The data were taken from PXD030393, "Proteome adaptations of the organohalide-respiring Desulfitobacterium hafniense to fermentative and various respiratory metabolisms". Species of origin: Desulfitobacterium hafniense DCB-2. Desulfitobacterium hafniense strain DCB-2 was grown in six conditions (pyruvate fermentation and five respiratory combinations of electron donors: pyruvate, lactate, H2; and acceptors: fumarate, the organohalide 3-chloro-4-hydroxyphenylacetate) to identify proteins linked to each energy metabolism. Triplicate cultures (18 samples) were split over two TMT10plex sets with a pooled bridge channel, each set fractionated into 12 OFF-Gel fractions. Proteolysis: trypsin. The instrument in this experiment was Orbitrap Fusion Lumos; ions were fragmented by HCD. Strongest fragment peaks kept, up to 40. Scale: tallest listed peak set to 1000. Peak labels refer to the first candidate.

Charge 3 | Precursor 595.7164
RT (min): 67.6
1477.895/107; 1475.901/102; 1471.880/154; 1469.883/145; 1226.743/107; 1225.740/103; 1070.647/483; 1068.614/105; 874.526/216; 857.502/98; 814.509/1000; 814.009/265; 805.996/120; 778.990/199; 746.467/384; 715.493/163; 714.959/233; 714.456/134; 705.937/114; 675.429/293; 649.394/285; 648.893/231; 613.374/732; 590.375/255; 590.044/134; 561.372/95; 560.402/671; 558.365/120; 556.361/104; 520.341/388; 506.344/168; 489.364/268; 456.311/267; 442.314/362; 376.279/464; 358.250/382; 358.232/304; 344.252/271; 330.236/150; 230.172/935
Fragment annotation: 230.172 = whole tag | 330.236 = a1 | 358.232 = b1 | 358.250 = b2²⁺ | 376.279 = y1 | 456.311 = b4²⁺ | 489.364 = y2 | 520.341 = b5²⁺ | 560.402 = y3 | 590.044 = precursor-NH3³⁺ | 590.375 = precursor-NH3³⁺+i | 613.374 = b7²⁺ | 648.893 = b8²⁺ | 649.394 = b8²⁺+i | 675.429 = y4 | 714.456 = y9²⁺ | 715.493 = b2 | 746.467 = y5 | 857.502 = y6-NH3 | 874.526 = y6 | 1070.647 = y8 | 1225.740 = b7 | 1226.743 = b7+i
Call: (+229.16)-QK(+229.16)PVQADALK(+229.16) (prob. 0.99)
Modifications: a TMT 6/10/11-plex tag on the N-terminus, a TMT 6/10/11-plex tag on K2 and a TMT 6/10/11-plex tag on K10
Monoisotopic mass: 1784.1129 Da
Precursor mass error: +8.1 ppm
Intensity explained: 67%
Cleavages seen: 8 of 9
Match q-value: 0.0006
Protein match: Putative cell wall binding repeat 2-containing protein (Dhaf_4483, B8FWI6)
Neutral mass: 1784.127 Da
Termini: one end was not made by the enzyme
Residues the ladder does not order: P3-V4